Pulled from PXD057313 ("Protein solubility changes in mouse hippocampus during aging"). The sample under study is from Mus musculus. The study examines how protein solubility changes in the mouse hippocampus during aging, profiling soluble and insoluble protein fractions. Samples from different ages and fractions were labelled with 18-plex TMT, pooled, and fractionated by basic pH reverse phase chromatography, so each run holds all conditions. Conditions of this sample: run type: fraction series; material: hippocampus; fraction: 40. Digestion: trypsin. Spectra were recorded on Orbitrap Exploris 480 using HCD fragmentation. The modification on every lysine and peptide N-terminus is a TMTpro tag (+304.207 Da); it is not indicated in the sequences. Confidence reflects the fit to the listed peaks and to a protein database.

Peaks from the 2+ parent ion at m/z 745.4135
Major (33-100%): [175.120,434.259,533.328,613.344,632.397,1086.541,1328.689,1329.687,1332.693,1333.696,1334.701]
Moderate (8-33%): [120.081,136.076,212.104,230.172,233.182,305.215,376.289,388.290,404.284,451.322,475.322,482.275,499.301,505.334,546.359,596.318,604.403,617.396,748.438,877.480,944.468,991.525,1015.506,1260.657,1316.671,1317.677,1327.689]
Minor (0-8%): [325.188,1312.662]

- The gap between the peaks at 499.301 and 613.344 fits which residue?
  Taking the difference yields 114.043, in agreement with asparagine (N), residue mass 114.043.

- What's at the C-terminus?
  Arginine (R).

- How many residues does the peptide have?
  11 amino acid residues.

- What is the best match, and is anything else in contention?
  VAAAMENPNLR
Estimated probability: 99%

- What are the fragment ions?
  * 175.120 = y1
* 499.301 = y4
* 613.344 = y5
* 944.468 = y8
* 1015.506 = y9
* 1086.541 = y10
* 404.284 = b1
* 475.322 = b2
* 546.359 = b3
* 617.396 = b4
* 748.438 = b5
* 877.480 = b6
* 991.525 = b7
* 482.275 = y4-NH3
* 596.318 = y5-NH3
* 376.289 = a1
* 325.188 = internal PNL
* 305.215 = tag ion

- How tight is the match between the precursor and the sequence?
  Compared with the calculated m/z (745.4094), the error amounts to +5.4 ppm.